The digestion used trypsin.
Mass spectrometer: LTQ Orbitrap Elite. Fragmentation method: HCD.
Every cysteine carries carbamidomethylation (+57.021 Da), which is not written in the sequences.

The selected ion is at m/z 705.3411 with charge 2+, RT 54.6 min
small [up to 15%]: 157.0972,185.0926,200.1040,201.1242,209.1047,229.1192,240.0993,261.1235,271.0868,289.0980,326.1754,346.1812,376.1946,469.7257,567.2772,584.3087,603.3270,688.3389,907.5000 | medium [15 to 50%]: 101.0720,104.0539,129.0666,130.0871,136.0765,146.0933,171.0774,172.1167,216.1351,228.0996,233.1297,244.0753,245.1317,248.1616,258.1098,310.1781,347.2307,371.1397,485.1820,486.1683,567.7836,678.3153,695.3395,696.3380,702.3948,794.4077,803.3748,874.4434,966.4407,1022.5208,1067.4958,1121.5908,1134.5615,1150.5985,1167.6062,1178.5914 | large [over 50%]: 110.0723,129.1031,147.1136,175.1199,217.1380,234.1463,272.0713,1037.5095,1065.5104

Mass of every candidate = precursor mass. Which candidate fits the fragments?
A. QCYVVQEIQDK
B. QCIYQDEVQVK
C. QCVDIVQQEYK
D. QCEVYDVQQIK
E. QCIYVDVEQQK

Answer: C (QCVDIVQQEYK). Ion types: b and y; matched: 3 for A, 3 for B, 9 for C, 3 for D and 3 for E.

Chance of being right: 0.99
Labelled peaks:
mz,ion
101.0720,a1
129.1031,y1-18
130.0871,y1-17
136.0765,imm Y
147.1136,y1
271.0868,b2-18
272.0713,b2-17
289.0980,b2
310.1781,y2
371.1397,b3-17
485.1820,b4-18
486.1683,b4-17
567.2772,y4
678.3153,y5-17
695.3395,y5
696.3380,parent-18(2+)
794.4077,y6
907.5000,y7
1022.5208,y8
1121.5908,y9